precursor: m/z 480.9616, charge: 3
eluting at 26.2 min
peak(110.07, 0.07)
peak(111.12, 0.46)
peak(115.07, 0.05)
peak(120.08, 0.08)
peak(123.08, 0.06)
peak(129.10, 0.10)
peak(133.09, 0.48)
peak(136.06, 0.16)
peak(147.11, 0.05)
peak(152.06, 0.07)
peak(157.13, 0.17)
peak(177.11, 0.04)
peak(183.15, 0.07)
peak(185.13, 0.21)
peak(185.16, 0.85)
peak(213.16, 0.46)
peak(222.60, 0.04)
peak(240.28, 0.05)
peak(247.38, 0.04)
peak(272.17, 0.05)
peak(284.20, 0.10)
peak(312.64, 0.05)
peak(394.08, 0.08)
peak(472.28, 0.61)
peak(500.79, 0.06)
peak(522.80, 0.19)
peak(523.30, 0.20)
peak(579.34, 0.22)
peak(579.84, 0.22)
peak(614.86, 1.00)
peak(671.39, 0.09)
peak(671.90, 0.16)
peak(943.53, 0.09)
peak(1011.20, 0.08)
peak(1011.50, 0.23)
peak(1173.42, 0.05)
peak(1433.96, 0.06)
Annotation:
- 272.17: y2
- 943.53: y8
- 472.28: y8²⁺
- 522.80: y9²⁺
- 579.34: y10²⁺
- 614.86: y11²⁺
- 671.39: y12²⁺
- 213.16: b2
- 284.20: b3
- 185.16: a2
- 157.13: int(LA-CO)
- 185.13: int(LA)
- 120.08: Imm-F
- 523.30: y9²⁺ M+1
- 579.84: y10²⁺ M+1
First choice: VLALTPISAFRPR
Conf.: 99%
Alternatives: none in contention
Theoretical neutral mass: 1439.8613 Da | Mass error: +1.2 ppm | Explained intensity: 65% | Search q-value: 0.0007 | Protein match: NAD kinase (nadK, P58056) | Location: 177-189 | Protein's organism: Caulobacter vibrioides | Measured neutral mass: 1439.863 Da

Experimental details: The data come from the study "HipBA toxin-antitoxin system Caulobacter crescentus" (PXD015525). Species: Caulobacter vibrioides NA1000. The study examines three hipBA toxin-antitoxin modules in Caulobacter crescentus and their role in antibiotic persistence and phosphorylation of aminoacyl-tRNA synthetases. These runs are an initial phosphoproteome of unstressed wild-type NA1000 in exponential growth, analysed as strong cation exchange fractions enriched for phosphopeptides. Recorded for this sample: strain: NA1000; material: cells; genotype: wild type; time: exponential phase; medium: PYE; extract: SCX fraction, IMAC phosphopeptide enrichment. Enzymatic digestion was performed using trypsin. Instrument: Q Exactive (fragmentation by HCD).